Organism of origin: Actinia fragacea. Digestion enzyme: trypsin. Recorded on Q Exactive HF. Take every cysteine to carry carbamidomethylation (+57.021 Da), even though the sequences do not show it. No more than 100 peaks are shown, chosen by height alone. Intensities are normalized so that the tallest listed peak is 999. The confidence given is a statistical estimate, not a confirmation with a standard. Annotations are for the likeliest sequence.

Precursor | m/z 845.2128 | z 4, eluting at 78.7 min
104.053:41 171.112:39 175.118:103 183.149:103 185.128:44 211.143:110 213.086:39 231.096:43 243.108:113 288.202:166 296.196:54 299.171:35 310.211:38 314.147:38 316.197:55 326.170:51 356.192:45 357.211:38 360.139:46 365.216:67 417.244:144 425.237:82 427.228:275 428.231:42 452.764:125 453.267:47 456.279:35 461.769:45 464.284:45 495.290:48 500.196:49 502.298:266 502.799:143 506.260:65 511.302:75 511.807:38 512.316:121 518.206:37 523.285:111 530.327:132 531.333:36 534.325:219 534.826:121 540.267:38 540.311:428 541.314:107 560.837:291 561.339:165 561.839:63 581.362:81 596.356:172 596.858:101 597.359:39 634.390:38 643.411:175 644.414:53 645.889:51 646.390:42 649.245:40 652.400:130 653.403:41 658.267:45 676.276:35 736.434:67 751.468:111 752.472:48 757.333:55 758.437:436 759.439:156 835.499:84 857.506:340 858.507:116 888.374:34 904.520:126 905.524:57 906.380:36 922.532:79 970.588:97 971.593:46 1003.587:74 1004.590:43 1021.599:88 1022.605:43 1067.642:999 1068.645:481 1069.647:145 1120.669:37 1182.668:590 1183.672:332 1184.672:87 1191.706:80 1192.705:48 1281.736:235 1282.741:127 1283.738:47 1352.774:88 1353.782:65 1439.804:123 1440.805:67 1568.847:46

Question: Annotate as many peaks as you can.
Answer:
* 175.118 = y(1) +R
* 288.202 = y(2) +I
* 417.244 = y(3) +E
* 530.327 = y(4) +L
* 643.411 = y(5) +I
* 758.437 = y(6) +D
* 857.506 = y(7) +V
* 970.588 = y(8) +L
* 1067.642 = y(9) +P
* 534.325 = y(9)^2+
* 1182.668 = y(10) +D
* 1281.736 = y(11) +V
* 1352.774 = y(12) +A
* 1439.804 = y(13) +S
* 1568.847 = y(14) +E
* 185.128 = b(2) +LA
* 299.171 = b(3) +N
* 427.228 = b(4) +Q
* 540.311 = b(5) +I
* 736.434 = b(7) +PV
* 835.499 = b(8) +V
* 922.532 = b(9) +S
* 1021.599 = b(10) +V
* 1120.669 = b(11) +V
* 1191.706 = b(12) +A
* 512.316 = y(4)-H2O
* 523.285 = b(5)-NH3
* 904.520 = b(9)-H2O
* 1003.587 = b(10)-H2O
* 171.112 = internal-VA
* 183.149 = internal-IP-CO
* 211.143 = internal-IP
* 213.086 = internal-DP
* 231.096 = internal-TE
* 243.108 = internal-NQ
* 296.196 = internal-PVV
* 310.211 = internal-IPV
* 314.147 = internal-ANQ
* 326.170 = internal-DPL
* 356.192 = internal-NQI
* 357.211 = internal-SVVA
* 360.139 = internal-TEE
* 425.237 = internal-VDPL
* 581.362 = internal-PVVSVV
* 104.053 = imm M
* 428.231 = b(4) M+1
* 531.333 = y(4) M+1
* 534.826 = y(9)^2+ M+1
* 541.314 = b(5) M+1
* 644.414 = y(5) M+1
* 759.439 = y(6) M+1
* 858.507 = y(7) M+1
* 905.524 = b(9)-H2O M+1
* 971.593 = y(8) M+1
* 1004.590 = b(10)-H2O M+1
* 1022.605 = b(10) M+1
* 1068.645 = y(9) M+1
* 1069.647 = y(9) M+2
* 1183.672 = y(10) M+1
* 1184.672 = y(10) M+2
* 1192.705 = b(12) M+1
* 1282.741 = y(11) M+1
* 1283.738 = y(11) M+2
* 1353.782 = y(12) M+1
* 1440.805 = y(13) M+1

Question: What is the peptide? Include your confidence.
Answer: LANQIPVVSVVAVMGTTEESAVDPLVDILEIR
Confidence: near certain, 99%